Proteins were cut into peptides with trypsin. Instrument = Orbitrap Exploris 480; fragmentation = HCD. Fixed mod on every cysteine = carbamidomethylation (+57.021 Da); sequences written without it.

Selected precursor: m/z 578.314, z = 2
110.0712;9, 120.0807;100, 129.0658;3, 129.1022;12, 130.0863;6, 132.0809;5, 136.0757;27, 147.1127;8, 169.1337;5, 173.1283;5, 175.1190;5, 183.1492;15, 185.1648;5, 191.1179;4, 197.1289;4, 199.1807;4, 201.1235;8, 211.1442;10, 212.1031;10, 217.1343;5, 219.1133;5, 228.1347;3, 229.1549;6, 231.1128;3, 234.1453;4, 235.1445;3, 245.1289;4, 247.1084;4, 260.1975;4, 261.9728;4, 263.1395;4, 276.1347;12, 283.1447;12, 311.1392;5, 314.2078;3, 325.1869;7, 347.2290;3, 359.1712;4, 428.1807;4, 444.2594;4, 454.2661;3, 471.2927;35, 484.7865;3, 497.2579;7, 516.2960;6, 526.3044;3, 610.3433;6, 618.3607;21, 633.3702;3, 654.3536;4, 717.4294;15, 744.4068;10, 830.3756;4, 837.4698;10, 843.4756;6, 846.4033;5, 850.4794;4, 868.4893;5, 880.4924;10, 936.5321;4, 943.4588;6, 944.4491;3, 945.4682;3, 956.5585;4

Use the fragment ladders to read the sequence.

Precursor m/z = 578.314, charge = 2+, neutral mass = 1154.613 Da.

y ions, from the C-terminus, starting at water plus a proton (19.018):
y1 147.1127: +128.0949 = K
y2 260.1975: +113.0848 = L/I
y4 471.2927: +211.0952 = perhaps N + P (order unknown)
y5 618.3607: +147.0680 = F
y6 717.4294: +99.0687 = V
y7 880.4924: +163.0630 = Y
The gap from the last y ion to the whole peptide (MH+) is 275.13, which corresponds to perhaps F + Q, or K + M(+15.99) (order unknown)

b-ion series, N-terminus onward, starting at 1.007 (a proton):
b(n) 129.0658: +128.0585 = perhaps Q, or A + G (order unknown)
b(n) 276.1347: +147.0689 = F

Putting the steps together: [128.0585 Da]FYVF[211.0952 Da]LK. This is not a full sequence. Leu and Ile weigh the same, so both are written L.

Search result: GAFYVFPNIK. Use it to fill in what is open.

128.0585: GA, 128.059 by calculation
211.0952: PN, 211.096 by calculation
The peptide's calculated mass is 1154.612 Da.

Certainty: near certain, 99%
Peak assignments: F immonium = 120.0807; b2 = 129.0658; y1-H2O = 129.1022; y1-NH3 = 130.0863; Y immonium = 136.0757; y1 = 147.1127; int AF-CO = 191.1179; int PN = 212.1031; int FP-CO = 217.1343; int AF = 219.1133; int NI = 228.1347; int YV-CO = 235.1445; int FP = 245.1289; y2 = 260.1975; int YV = 263.1395; b3 = 276.1347; int FY-CO = 283.1447; int FY = 311.1392; int PNI = 325.1869; int FPN = 359.1712; y4-NH3 = 454.2661; y4 = 471.2927; y5 = 618.3607; y6 = 717.4294; y7 = 880.4924